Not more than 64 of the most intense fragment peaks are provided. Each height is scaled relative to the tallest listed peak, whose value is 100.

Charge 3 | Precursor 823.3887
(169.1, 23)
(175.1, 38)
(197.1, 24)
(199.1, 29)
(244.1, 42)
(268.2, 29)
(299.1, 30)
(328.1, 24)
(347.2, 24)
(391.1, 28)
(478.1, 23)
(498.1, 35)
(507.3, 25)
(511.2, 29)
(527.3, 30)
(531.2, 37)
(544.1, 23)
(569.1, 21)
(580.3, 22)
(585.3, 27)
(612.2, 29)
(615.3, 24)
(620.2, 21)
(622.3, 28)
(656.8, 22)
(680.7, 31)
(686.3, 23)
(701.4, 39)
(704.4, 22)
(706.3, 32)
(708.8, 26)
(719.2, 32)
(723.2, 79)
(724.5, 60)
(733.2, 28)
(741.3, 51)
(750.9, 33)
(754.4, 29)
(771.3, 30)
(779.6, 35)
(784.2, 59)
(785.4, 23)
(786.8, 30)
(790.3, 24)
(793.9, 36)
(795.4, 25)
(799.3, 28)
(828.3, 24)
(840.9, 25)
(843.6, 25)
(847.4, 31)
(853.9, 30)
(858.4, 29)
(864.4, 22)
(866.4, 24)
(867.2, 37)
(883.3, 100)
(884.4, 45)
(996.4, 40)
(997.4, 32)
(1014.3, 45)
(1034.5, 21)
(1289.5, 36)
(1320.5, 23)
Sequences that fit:
* LGNENFDLQQAEILC[+57.0215]TEGNFR | good
Elemental formula: C105H162N30O37S | Precursor error: +0.2 ppm | From protein: Tetratricopeptide TPR_2 (Tery_0626, Q118K6) | Location: 1550-1570 | Species: Trichodesmium erythraeum | Neutral mass: 2467.144 Da | Residues the ladder does not order: L1-D7, L8-Q9, E17-F20
Ion assignments:
y7 883.3
y6 723.2
y7+i 884.4
y8 996.4
y1 175.1
y12²⁺ 719.2
y8+i 997.4
b12²⁺ 680.7
b5-NH3 511.2
b3-NH3 268.2
y5 622.3
y7-NH3 866.4
b7 790.3
b15-H2O²⁺ 864.4
b10²⁺ 580.3
y10²⁺ 620.2

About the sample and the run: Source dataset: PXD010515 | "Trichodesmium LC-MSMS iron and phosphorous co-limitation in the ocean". Species of origin: Trichodesmium erythraeum IMS101. Sample details: strain: IMS101. The digest was prepared with trypsin. Instrument = Orbitrap Fusion. Fragment masses are of low resolution, good to about 0.5 m/z.